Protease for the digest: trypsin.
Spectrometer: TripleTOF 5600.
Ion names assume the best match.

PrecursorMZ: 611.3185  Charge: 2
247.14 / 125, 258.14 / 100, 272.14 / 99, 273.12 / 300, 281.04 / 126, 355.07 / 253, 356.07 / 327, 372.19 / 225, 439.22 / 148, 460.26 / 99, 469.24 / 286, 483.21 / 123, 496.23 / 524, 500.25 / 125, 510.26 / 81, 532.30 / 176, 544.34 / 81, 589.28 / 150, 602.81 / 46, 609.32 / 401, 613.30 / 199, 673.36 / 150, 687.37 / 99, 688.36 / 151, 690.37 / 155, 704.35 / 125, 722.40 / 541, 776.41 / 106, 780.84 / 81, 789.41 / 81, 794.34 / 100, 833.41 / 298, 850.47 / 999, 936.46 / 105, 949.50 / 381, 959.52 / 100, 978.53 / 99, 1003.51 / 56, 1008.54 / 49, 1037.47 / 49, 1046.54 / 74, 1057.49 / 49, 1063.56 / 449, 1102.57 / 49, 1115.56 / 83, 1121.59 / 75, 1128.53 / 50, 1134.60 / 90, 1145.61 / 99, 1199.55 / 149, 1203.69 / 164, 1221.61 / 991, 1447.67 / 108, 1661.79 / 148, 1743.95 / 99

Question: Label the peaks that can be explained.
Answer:
y3 +YEK	439.22
y4 +G	496.23
y5 +I	609.32
y6 +L	722.40
y7 +Q	850.47
y8 +V	949.50
y9 +N	1063.56
y9++	532.30
y10 +A	1134.60
b3 +SAN	273.12
b4 +V	372.19
b5 +Q	500.25
b6 +L	613.30
y2-H2O	258.14
y7-NH3	833.41
y9-NH3	1046.54
b5-NH3	483.21
b10-H2O	1057.49
prec-NH3++	602.81

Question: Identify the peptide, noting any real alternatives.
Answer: SANVQLIGYEK
Match confidence: 0.90
Other possibilities: none close

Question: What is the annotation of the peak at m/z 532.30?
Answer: The ion observed at m/z 532.30 is y9++. It represents the last 9 residues (NVQLIGYEK), charge 2+.

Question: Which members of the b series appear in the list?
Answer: b3, b4, b5 and b6.